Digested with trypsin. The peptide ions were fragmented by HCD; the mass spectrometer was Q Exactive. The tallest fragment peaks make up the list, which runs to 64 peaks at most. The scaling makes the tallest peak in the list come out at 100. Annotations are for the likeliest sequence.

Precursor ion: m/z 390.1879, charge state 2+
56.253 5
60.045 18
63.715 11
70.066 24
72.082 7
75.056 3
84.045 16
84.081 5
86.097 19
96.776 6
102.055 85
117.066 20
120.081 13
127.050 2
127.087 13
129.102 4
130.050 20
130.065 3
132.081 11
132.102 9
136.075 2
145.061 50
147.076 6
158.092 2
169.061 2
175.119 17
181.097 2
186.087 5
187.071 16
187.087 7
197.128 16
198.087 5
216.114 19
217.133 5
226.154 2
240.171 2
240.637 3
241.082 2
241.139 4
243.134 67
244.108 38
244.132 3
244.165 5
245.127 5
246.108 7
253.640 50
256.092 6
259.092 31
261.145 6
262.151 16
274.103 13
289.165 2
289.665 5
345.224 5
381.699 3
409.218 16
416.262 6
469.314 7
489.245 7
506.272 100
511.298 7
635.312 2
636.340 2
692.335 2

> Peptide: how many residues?
Residues: 7.

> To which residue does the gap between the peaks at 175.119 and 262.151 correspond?
The gap amounts to 87.032; the matching residue is serine (S) at residue mass 87.032.

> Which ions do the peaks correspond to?
y1+ 175.119
y2+ 262.151
y3+ 409.218
y4+ 506.272
y4++ 253.640
y5+ 635.312
y6+ 692.335
b2+ 145.061
b3+ 274.103
y1-NH3+ 158.092
y2-NH3+ 245.127
y4-NH3+ 489.245
b2-H2O+ 127.050
b3-H2O+ 256.092
a1+ 60.045
a2+ 117.066
a3+ 246.108
int. GE-H2O 169.061
int. GE 187.071
immonium P 70.066
immonium E-H2O 84.045
immonium E 102.055
immonium F 120.081

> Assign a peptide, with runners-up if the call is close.
SGEPFSR (high, 99%)

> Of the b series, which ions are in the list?
b2 and b3.

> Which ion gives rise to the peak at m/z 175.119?
The signal at m/z 175.119 corresponds to y1+, namely the last residue (R), charge 1+.

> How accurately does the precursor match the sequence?
The mass error is +0.4 ppm, as the calculated m/z is 390.1878.

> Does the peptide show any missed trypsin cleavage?
No, none.